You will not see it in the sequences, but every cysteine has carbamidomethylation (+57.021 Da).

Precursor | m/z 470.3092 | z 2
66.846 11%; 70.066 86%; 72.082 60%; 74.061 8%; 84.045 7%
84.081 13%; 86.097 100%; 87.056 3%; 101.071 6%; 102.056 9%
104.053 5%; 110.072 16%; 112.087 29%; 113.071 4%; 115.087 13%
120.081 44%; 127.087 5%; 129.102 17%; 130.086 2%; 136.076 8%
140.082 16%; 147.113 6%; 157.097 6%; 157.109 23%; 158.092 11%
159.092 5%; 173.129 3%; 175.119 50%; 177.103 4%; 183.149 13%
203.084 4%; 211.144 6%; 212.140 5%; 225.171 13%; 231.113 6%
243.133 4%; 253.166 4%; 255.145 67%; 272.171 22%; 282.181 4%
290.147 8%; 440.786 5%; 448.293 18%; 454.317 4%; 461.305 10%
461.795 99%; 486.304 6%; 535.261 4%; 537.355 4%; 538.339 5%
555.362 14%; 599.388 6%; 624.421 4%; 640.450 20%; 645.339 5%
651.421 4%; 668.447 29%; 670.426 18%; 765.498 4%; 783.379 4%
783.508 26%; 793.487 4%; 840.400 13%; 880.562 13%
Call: RLALTIPR
Confidence in the match: almost certain
Alternatives: -
Modifications: none
Elemental formula: C42H78N14O10
Calculated monoisotopic mass: 938.6025 Da
Precursor error: +1.4 ppm
Matched intensity: 64%
Backbone bonds with an ion: 7 of 7
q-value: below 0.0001
Protein: Tetratricopeptide repeat protein (MXAN_2541, Q1D9B3)
Order taken from the database: none
Ion assignments: imm(L/I) at 86.097, p-NH3++ at 461.795, imm(P) at 70.066, y2-NH3+ at 255.145, y1+ at 175.119, imm(R-NH3) at 112.087, b6+ at 668.447, y7+ at 783.508, y1-H2O+ at 157.109, y2+ at 272.171, a6+ at 640.450, y6+ at 670.426, b5+ at 555.362, int(IP-CO) at 183.149, y1-NH3+ at 158.092, p-H2O++ at 461.305, imm(T) at 74.061, y5+ at 599.388, y4+ at 486.304, int(IP) at 211.144, b5-NH3+ at 538.339, b5-H2O+ at 537.355, b7+ at 765.498, b4+ at 454.317, b6-NH3+ at 651.421, b2-NH3+ at 253.166

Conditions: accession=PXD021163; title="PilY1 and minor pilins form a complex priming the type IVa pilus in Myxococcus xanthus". The sample comes from Myxococcus xanthus DK 1622. Conditions of this sample: strain: DK1622 derivative. Digestion was done with trypsin. The instrument used was Q Exactive.